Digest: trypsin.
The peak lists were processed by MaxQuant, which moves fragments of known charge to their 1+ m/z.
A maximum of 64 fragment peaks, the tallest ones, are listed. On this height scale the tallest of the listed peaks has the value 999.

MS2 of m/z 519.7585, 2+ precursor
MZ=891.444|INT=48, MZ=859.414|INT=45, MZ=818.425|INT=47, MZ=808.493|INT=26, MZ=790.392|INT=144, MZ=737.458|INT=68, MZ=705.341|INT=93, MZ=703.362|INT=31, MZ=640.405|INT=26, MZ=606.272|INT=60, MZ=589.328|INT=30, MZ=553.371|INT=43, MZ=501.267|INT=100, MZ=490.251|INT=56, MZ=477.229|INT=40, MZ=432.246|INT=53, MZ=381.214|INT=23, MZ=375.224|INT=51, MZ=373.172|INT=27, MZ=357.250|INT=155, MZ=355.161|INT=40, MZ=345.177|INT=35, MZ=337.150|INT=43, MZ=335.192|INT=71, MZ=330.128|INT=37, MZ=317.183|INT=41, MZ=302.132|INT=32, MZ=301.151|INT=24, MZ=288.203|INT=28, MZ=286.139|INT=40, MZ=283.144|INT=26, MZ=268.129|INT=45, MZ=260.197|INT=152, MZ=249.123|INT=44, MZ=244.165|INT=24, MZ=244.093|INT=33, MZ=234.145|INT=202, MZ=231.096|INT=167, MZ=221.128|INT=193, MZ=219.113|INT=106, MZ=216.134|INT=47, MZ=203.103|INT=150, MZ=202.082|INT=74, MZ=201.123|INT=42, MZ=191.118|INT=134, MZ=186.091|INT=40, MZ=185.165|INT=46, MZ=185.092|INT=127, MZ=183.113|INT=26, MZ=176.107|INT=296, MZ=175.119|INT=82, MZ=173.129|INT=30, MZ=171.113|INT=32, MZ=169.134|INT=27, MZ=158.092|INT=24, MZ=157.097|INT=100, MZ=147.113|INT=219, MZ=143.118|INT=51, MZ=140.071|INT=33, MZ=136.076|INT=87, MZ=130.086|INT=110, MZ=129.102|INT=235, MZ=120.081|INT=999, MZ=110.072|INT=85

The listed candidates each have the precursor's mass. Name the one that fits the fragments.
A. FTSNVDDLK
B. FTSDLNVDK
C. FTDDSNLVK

Answer: A (FTSNVDDLK).

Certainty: 99%
Annotation: y1 at 147.113; y2 at 260.197; y3 at 375.224; y4 at 490.251; y6 at 703.362; y7 at 790.392; y8 at 891.444; b2 at 249.123; y1-H2O at 129.102; y1-NH3 at 130.086; a2 at 221.128; internal-SNV at 301.151; internal-VDD at 330.128; F immonium at 120.081